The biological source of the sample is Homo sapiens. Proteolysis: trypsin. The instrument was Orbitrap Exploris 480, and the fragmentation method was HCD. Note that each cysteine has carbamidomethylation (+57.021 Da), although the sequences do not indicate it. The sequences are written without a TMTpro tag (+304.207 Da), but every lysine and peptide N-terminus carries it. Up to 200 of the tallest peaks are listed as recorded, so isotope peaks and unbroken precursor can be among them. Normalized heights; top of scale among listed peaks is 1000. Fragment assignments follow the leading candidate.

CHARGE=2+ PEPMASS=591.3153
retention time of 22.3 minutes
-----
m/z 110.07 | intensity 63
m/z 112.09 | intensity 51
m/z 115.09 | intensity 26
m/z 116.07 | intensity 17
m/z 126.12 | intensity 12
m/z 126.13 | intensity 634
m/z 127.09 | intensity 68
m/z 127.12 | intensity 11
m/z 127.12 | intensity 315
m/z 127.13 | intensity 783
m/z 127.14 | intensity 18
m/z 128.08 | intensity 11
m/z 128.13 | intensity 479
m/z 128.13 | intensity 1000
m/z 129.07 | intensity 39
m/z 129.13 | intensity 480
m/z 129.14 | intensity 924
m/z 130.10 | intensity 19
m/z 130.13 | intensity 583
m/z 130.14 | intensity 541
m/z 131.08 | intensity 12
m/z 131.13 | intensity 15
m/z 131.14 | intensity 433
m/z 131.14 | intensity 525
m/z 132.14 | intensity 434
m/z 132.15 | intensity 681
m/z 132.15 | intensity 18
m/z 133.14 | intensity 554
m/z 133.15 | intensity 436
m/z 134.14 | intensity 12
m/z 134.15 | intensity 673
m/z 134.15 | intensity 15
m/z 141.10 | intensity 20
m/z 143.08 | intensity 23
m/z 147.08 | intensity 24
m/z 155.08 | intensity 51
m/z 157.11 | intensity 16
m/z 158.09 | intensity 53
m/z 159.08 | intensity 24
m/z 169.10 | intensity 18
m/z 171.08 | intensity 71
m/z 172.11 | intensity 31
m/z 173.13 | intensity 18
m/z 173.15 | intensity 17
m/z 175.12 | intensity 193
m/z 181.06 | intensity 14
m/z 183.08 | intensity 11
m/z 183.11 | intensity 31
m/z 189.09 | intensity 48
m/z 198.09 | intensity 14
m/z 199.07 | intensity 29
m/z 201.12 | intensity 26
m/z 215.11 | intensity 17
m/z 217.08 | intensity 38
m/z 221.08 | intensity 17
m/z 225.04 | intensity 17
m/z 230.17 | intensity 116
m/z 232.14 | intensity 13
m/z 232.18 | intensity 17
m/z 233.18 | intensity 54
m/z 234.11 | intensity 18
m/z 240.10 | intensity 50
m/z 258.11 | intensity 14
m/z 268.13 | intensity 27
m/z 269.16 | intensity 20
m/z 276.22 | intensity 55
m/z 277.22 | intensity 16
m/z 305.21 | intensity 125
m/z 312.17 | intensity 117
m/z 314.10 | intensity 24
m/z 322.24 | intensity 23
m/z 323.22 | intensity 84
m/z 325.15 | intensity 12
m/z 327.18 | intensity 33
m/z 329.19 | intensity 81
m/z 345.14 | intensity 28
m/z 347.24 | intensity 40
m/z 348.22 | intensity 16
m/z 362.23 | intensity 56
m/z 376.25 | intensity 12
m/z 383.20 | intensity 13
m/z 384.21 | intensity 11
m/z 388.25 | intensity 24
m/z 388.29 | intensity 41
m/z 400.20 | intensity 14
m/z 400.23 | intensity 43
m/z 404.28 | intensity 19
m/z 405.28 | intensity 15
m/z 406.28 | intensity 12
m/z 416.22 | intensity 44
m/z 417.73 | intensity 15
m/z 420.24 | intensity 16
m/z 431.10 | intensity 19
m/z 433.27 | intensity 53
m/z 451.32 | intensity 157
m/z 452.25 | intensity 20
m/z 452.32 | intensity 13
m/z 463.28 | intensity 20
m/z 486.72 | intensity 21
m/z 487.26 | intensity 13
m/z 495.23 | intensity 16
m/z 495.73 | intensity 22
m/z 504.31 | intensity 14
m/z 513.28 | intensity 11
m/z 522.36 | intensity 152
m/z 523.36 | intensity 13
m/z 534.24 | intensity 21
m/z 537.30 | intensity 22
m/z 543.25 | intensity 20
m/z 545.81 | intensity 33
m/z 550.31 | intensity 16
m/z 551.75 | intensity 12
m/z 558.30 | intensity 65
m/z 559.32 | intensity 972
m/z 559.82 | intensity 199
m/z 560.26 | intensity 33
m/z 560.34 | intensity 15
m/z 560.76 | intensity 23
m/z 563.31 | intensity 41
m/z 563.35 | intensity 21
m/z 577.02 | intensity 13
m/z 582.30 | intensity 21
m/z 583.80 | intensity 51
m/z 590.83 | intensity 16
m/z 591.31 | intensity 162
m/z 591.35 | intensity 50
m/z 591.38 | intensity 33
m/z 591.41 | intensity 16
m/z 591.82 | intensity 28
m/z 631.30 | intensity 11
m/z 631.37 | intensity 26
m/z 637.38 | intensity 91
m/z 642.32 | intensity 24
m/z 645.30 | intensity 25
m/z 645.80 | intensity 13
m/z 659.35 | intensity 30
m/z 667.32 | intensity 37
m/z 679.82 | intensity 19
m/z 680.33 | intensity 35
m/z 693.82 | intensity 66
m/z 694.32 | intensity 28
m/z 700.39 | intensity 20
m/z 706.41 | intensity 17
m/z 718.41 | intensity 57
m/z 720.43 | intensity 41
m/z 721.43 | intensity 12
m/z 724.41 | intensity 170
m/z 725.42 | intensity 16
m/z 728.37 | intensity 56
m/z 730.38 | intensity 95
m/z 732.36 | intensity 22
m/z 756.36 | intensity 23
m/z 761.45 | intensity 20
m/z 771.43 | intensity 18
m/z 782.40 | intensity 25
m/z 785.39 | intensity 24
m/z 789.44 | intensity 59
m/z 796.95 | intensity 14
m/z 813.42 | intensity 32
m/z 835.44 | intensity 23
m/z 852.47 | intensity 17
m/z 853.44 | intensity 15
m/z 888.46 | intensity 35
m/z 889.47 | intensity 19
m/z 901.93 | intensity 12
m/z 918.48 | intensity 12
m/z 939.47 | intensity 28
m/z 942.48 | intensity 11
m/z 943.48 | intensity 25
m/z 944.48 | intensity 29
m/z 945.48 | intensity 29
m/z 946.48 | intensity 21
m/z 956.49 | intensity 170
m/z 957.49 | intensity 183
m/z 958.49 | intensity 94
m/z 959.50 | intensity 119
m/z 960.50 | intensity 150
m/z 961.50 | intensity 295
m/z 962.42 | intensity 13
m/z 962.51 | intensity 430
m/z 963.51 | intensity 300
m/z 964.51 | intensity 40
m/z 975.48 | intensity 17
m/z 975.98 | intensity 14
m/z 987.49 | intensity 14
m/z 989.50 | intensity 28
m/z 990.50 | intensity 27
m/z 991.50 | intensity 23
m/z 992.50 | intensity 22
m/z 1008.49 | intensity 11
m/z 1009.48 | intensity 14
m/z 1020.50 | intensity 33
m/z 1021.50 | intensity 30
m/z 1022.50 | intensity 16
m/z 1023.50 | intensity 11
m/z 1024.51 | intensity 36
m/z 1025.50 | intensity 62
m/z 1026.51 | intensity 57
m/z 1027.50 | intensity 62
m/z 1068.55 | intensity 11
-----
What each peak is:
mz,ion
128.13,reporter ion
559.32,prec-CH4SO(2+)
129.14,reporter ion
127.13,reporter ion
132.15,reporter ion
134.15,reporter ion
126.13,reporter ion
130.13,reporter ion
133.14,reporter ion
130.14,reporter ion
131.14,reporter ion
129.13,reporter ion
128.13,reporter ion
133.15,reporter ion
132.14,reporter ion
131.14,reporter ion
127.12,reporter ion
559.82,prec-CH4SO(2+) M+1
175.12,y1
305.21,cleaved tag
312.17,y3-NH3
730.38,y8
329.19,y3
558.30,y6
789.44,b6-CH4SO
718.41,b5-CH4SO
158.09,y1-NH3
112.09,immonium R-NH3
400.23,y4
659.35,y7
989.50,b8-H2O
990.50,b8-H2O M+1
631.37,b4-CH4SO
782.40,b5
642.32,y7-NH3
991.50,b8-H2O M+2
992.50,b8-H2O M+3
452.25,b1
132.15,reporter ion
127.14,reporter ion
215.11,y2-NH3
157.11,y1-H2O
560.34,b3-CH4SO
131.13,reporter ion
853.44,b6
134.15,reporter ion
383.20,y4-NH3
232.14,y2
487.26,y5
126.12,reporter ion
134.14,reporter ion
127.12,reporter ion
Sequences that fit:
1. M(ox)ATASAPGR	90%
PTMs: oxidation on M1 | Elemental formula: C42[13C]7H85N13[15N]2O16S | Error: -2.9 ppm | Bond coverage: 8 of 8 | Protein match: Fibulin-7 (FBLN7, Q53RD9) | Organism: Homo sapiens | Order not shown by the fragments: none